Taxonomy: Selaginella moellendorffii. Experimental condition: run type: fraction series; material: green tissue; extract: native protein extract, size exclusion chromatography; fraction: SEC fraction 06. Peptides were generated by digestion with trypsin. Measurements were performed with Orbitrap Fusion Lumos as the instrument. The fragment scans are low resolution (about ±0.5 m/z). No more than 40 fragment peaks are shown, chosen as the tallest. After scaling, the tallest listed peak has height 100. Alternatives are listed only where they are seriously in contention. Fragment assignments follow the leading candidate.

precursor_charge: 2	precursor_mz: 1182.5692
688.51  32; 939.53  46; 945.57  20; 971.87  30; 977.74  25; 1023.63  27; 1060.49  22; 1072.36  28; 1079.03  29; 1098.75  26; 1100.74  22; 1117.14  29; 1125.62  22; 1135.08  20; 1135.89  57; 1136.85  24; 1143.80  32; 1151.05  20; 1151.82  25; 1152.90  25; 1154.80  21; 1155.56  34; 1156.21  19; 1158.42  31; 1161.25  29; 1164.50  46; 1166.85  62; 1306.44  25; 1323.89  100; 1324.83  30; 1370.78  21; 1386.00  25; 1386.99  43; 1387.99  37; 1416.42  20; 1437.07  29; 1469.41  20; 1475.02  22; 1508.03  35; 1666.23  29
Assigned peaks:
- 688.51: y6+
- 1135.89: y11+
- 1323.89: y13+
- 1437.07: y14+
- 1508.03: y15+
- 1666.23: y17+
- 1098.75: b12+
- 1023.63: b11-H2O+
- 1136.85: y11+ 13C
- 1324.83: y13+ 13C
Best candidate: GLGLQDDGTALGMGSGFVGQEQAR [90%]
Molecular formula: C98H158N30O36S
Monoisotopic mass: 2363.1176 Da
Error: +2.7 ppm
Bonds covered: 7 of 23
Observed mass: 2363.124 Da